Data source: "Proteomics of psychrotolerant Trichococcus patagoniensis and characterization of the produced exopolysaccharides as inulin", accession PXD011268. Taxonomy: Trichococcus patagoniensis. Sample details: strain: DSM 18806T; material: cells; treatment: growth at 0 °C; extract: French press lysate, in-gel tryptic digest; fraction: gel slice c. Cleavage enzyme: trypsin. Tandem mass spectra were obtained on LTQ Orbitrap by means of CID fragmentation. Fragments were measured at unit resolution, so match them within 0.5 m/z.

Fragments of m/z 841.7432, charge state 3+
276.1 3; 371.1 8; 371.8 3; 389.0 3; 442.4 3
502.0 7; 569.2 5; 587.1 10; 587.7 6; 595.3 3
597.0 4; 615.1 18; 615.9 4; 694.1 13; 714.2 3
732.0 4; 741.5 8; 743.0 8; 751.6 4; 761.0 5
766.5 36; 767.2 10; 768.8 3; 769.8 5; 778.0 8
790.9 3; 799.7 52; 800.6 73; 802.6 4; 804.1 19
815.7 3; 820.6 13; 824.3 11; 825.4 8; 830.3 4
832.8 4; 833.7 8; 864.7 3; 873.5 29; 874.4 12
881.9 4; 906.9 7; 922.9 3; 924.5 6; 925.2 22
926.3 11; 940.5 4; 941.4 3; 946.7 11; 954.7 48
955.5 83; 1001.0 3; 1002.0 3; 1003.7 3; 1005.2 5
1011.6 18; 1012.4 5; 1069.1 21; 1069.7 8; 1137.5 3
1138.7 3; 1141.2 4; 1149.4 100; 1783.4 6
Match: LIC[+57.0215]DIYM[+15.9949]PDGTPFAGDPRNNLK
Confidence: high
PTMs: carbamidomethylation on C3 and oxidation on M7; Calculated monoisotopic mass: 2522.1934 Da; Precursor error: +5.7 ppm; Intensity explained: 53%; Backbone bonds with an ion: 9 of 21; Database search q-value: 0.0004; Species: Trichococcus patagoniensis
Fragment ions:
371.1: y6(2+)
502.0: b4
587.1: a5
615.1: b5
615.9: b5 13C
694.1: y13(2+)
741.5: y6
766.5: y20(3+)
778.0: b6
790.9: y15-H2O(2+)
799.7: y15(2+)
804.1: y21(3+)
873.5: y16(2+)
925.2: b7
926.3: b7 13C
954.7: y17(2+)
1011.6: y18(2+)
1069.1: y19(2+)
1149.4: y20(2+)